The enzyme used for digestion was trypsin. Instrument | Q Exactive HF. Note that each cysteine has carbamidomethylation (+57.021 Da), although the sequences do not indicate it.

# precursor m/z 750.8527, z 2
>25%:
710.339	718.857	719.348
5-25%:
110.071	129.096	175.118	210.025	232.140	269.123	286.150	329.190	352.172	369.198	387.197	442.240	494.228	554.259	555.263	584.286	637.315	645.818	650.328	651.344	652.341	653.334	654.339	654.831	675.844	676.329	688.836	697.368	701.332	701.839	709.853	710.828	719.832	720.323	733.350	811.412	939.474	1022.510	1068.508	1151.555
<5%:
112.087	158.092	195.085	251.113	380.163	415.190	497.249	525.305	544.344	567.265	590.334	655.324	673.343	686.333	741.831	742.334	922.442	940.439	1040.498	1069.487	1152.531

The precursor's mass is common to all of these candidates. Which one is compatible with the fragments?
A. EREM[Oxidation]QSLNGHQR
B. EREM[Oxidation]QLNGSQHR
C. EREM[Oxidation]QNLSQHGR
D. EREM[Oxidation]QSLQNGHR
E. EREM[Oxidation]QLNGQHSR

Option: C; peptide: EREM[Oxidation]QNLSQHGR. Compare the matched b and y ions: 7 for A, 7 for B, 11 for C, 7 for D and 7 for E.

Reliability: 99%
Peak assignments: 175.118 (y1), 110.071 (imm H), 269.123 (b2-NH3), 584.286 (y5), 232.140 (y2), 369.198 (y3), 387.197 (a3), 352.172 (y3-NH3), 1068.508 (y9-H2O), 811.412 (y7), 939.474 (y8), 286.150 (b2), 697.368 (y6), 1151.555 (y10-CH4SO), 1022.510 (y9-CH4SO), 922.442 (y8-NH3), 686.333 (y11²⁺), 742.334 (parent-NH3²⁺), 415.190 (b3), 158.092 (y1-NH3), 497.249 (y4), 112.087 (imm R-NH3), 1069.487 (y9-NH3), 567.265 (y5-NH3), 940.439 (b8-CH4SO), 741.831 (parent-H2O²⁺)